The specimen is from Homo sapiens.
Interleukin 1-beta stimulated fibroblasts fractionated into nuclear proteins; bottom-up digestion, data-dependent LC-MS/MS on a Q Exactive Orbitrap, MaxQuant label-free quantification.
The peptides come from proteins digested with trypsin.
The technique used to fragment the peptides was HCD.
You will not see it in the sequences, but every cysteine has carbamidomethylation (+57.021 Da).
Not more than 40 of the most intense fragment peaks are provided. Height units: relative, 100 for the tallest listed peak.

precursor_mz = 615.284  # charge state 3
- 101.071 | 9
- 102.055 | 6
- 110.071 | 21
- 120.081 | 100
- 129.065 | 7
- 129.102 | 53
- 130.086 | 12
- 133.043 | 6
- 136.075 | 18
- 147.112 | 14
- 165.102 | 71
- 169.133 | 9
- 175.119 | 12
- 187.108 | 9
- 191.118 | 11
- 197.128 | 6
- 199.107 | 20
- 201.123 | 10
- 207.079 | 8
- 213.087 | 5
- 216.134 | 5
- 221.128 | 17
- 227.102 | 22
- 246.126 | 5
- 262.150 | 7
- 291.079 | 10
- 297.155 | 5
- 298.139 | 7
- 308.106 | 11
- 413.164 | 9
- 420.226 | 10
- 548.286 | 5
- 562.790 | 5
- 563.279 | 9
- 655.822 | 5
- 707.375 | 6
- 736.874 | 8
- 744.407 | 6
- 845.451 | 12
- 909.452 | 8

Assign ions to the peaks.
101.071 (immonium Q), 102.055 (immonium E), 120.081 (immonium F), 129.102 (y1-18), 130.086 (y1-17), 133.043 (immonium C(cam)), 147.112 (y1), 298.139 (int PEA), 308.106 (b2), 413.164 (int PEAD), 420.226 (y3), 548.286 (y4), 562.790 (y9(2+)), 655.822 (y11(2+)), 744.407 (y6-64), 845.451 (y7-64), 909.452 (y7)

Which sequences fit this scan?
{"FCPEADSKTM[Oxidation]LQCLK": "99%"}

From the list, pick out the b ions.
b2.

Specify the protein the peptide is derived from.
Golgi apparatus protein 1 (GLG1, Q92896), residues 891 to 905.